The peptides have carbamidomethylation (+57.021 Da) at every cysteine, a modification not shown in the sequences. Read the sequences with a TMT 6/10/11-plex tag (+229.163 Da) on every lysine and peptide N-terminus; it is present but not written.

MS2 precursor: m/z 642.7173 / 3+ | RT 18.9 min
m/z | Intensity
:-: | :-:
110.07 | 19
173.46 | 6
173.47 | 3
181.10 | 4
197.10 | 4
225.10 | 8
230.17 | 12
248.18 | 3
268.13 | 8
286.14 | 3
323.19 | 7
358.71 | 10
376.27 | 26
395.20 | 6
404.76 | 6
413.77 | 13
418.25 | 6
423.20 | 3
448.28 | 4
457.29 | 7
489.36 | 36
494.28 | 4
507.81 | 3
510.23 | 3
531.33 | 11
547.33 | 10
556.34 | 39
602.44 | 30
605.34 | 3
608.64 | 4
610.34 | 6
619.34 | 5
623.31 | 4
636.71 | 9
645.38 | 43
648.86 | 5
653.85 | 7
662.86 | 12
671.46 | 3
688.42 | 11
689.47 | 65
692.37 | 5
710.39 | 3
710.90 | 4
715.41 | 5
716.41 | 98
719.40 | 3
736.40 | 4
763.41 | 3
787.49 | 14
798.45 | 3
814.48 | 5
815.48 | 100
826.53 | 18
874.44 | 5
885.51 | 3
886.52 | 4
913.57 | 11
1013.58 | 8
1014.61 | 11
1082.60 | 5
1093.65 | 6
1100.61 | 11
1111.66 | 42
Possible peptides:
1. STLNAVPTSHSLLK	confident, 99%
Modified residues: only the fixed ones
Theoretical neutral mass: 1925.1352 Da
Precursor mass error: -2.6 ppm
Explained intensity: 89%
Bonds covered: 12 of 13
From protein: Protein transport protein SEC24 (CTHT_0048450, G0SB06)
Organism: Chaetomium thermophilum
Neutral mass: 1925.130 Da
Assignments: H immonium at 110.07 | internal SH-CO at 197.10 | internal SH at 225.10 | whole tag at 230.17 | internal PTS-H2O at 268.13 | internal PTS at 286.14 | y1 at 376.27 | y5-H2O²⁺ at 404.76 | y5²⁺ at 413.77 | b2 at 418.25 | internal PTSH at 423.20 | y6-H2O²⁺ at 448.28 | y6²⁺ at 457.29 | y2 at 489.36 | y7²⁺ at 507.81 | internal PTSHS at 510.23 | b3 at 531.33 | y8-H2O²⁺ at 547.33 | y8²⁺ at 556.34 | y3 at 602.44 | b10-H2O²⁺ at 610.34 | b10²⁺ at 619.34 | internal PTSHSL at 623.31 | precursor-H2O³⁺ at 636.71 | b4 at 645.38 | b11-H2O²⁺ at 653.85 | b11²⁺ at 662.86 | y4-H2O at 671.46 | a5 at 688.42 | y4 at 689.47 | b12-H2O²⁺ at 710.39 | b12-H2O²⁺ isotope at 710.90 | b5 at 716.41 | b12²⁺ at 719.40 | a6 at 787.49 | b6-NH3 at 798.45 | b6 at 815.48 | y5 at 826.53 | y6 at 913.57 | b8 at 1013.58 | y7 at 1014.61 | b9-H2O at 1082.60 | y8-H2O at 1093.65 | b9 at 1100.61 | y8 at 1111.66

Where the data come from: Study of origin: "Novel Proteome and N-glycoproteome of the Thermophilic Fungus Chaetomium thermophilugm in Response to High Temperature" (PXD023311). The specimen is from Thermochaetoides thermophila. Conditions of this sample: strain: CGMCC 3.17990; material: mycelium; medium: CCM medium; time: 3 days growth; temperature: 30, 50 and 55 °C mixed in one TMT set; fraction: 5. Enzyme used for proteolysis: trypsin. Precursors were fragmented using HCD; instrument: Q Exactive Plus.